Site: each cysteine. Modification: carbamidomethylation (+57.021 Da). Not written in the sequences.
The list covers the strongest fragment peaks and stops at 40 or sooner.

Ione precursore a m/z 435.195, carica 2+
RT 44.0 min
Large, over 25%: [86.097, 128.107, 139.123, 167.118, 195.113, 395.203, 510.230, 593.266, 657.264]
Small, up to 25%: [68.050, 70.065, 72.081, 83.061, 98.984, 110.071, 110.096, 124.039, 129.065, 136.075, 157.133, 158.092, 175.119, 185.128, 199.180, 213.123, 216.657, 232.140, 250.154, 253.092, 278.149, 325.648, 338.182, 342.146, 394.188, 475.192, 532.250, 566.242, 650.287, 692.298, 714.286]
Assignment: [Acetyl]-LGM[Oxidation]DGYR (0.85)
Calculated monoisotopic mass: 868.3749 Da | Bond coverage: 6 of 6 | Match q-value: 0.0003 | Source protein: Lysozyme C (LYZ, P61626) | Order taken from the database: none
Fragment assignments: 86.10 imm. L/I; 128.11 a1; 136.08 imm. Y; 158.09 y1-NH3; 175.12 y1; 185.13 a2; 195.11 b2-H2O; 213.12 b2; 338.18 y2; 342.15 b3-H2O; 395.20 y3; 510.23 y4; 593.27 y5-CH4SO; 650.29 y6-CH4SO; 657.26 y5; 714.29 y6

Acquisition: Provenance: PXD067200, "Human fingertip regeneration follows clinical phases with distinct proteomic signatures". Taxon: Homo sapiens. Experimental condition: material: wound fluid; clinical group: fingertip amputation wound; treatment: silicone finger cap. Proteins were digested with trypsin. MS instrument: Q Exactive HF.